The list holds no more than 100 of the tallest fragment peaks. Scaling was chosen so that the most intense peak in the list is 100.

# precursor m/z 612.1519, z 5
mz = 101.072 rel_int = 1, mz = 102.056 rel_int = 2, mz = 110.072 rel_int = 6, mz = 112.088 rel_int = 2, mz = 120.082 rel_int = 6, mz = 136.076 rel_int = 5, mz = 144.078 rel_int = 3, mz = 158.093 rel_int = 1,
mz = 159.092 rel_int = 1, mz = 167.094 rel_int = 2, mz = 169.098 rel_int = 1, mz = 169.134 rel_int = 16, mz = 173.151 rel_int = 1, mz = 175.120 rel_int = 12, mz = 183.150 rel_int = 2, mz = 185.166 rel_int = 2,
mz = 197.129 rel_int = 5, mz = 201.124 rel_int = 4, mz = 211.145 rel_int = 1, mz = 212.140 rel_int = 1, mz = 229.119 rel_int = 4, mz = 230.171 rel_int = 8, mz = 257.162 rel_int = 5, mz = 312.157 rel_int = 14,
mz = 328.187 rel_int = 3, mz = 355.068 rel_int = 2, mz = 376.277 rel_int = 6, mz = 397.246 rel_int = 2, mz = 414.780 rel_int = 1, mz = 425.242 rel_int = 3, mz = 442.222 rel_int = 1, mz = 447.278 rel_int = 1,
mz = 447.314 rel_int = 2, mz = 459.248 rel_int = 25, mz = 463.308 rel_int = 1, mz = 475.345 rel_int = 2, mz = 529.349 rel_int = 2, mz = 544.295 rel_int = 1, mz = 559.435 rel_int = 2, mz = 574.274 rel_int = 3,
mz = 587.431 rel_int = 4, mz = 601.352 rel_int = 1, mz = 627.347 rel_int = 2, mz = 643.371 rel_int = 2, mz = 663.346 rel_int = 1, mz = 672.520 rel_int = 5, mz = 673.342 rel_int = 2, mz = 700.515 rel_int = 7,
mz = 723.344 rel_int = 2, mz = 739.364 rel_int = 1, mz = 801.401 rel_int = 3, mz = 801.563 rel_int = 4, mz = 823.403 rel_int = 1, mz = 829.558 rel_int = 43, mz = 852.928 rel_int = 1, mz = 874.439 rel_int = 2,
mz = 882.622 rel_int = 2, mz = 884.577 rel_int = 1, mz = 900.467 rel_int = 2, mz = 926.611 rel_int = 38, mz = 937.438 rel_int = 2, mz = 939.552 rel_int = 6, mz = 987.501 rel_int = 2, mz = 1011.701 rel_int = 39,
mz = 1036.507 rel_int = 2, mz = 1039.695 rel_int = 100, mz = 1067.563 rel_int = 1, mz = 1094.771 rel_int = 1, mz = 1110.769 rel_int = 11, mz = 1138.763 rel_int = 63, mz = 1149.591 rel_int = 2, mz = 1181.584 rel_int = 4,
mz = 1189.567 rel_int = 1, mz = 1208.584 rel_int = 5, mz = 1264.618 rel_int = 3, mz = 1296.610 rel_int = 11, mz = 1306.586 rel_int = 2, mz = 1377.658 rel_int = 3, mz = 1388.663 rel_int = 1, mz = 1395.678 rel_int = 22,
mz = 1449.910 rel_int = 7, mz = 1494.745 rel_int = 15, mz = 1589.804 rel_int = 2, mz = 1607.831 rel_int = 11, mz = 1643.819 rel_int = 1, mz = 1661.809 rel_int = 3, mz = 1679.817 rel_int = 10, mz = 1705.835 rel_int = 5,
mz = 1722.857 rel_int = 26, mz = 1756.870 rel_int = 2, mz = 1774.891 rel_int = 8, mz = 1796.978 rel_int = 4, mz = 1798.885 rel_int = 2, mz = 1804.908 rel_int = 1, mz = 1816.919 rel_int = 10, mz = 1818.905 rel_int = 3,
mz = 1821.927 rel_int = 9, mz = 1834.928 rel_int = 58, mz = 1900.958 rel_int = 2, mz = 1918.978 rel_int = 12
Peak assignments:
* 175.120 = y1
* 459.248 = y3
* 574.274 = y4
* 673.342 = y5
* 801.401 = y6
* 900.467 = y7
* 987.501 = y8
* 1181.584 = y9
* 1296.610 = y10
* 1395.678 = y11
* 1494.745 = y12
* 1607.831 = y13
* 1722.857 = y14
* 1821.927 = y15
* 1918.978 = y16
* 587.431 = b1
* 700.515 = b2
* 829.558 = b3
* 926.611 = b4
* 1039.695 = b5
* 1138.763 = b6
* 1449.910 = b9
* 158.093 = y1-17
* 442.222 = y3-17
* 1377.658 = y11-18
* 739.364 = y12-17^2
* 1705.835 = y14-17
* 852.928 = y14-18^2
* 1804.908 = y15-17
* 1900.958 = y16-18
* 559.435 = a1
* 672.520 = a2
* 801.563 = a3
* 1011.701 = a5
* 1110.769 = a6
* 169.134 = internal VP-28
* 183.150 = internal PL-28
* 197.129 = internal VP
* 201.124 = internal DL-28
* 211.145 = internal PL
* 229.119 = internal DL
* 312.157 = internal PVD
* 328.187 = internal VDL
* 425.242 = internal PVDL
* 101.072 = imm Q
* 102.056 = imm E
* 110.072 = imm H
* 112.088 = imm R-17
* 120.082 = imm F
* 230.171 = intact tag
Peptide call: [+229.1629]-K[+229.1629]IEPLVPVDLVVDH[+57.0215]SVQVDHFR (prob. 90%)
Monoisotopic mass: 3055.7224 Da
Precursor mass error: +0.2 ppm
From protein: Aconitate hydratase (acnA, Q0K8F1)
Location: 117-138
Taxon: Cupriavidus necator
Observed mass: 3055.723 Da

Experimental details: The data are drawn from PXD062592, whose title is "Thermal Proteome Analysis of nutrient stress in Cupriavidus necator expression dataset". This one is from Cupriavidus necator H16. Experimental condition: strain: H16; material: cells. The protein sample was treated with trypsin for digestion. Acquisition was done on Q Exactive. Fragment m/z values are singly charged equivalents where a charge could be assigned, and as recorded otherwise.